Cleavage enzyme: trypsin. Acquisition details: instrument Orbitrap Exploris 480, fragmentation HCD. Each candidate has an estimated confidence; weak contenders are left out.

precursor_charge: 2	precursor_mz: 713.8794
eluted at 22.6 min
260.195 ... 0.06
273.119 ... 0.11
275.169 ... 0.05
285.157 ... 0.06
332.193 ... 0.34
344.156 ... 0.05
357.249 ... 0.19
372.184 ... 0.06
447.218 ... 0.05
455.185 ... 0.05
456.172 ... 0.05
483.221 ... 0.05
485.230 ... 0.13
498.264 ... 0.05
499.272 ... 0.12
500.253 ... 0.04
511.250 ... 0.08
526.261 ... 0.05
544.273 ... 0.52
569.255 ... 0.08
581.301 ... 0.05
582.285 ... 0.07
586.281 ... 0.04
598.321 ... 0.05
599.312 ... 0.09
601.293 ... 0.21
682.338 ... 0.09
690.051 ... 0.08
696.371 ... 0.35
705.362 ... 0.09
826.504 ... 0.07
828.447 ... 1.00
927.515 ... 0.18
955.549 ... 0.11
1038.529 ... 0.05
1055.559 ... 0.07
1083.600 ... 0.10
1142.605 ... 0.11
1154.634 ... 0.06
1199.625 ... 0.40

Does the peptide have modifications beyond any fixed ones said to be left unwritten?
No, there is none to report.

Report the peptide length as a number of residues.
Number of residues: 13.

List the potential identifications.
  NLGSQVPNEDLIK - 99%

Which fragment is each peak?
260.195 (y(2)) | 828.447 (y(7)) | 927.515 (y(8)) | 1055.559 (y(9)) | 1142.605 (y(10)) | 1199.625 (y(11)) | 285.157 (b(3)) | 372.184 (b(4)) | 500.253 (b(5)) | 599.312 (b(6)) | 696.371 (b(7)) | 1038.529 (y(9)-NH3) | 483.221 (b(5)-NH3) | 581.301 (b(6)-H2O) | 582.285 (b(6)-NH3) | 705.362 (precursor-NH3++) | 273.119 (internal-GSQ) | 456.172 (internal-PNED) | 569.255 (internal-PNEDL) | 682.338 (internal-PNEDLI)

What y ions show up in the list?
y2, y7, y8, y9, y10 and y11.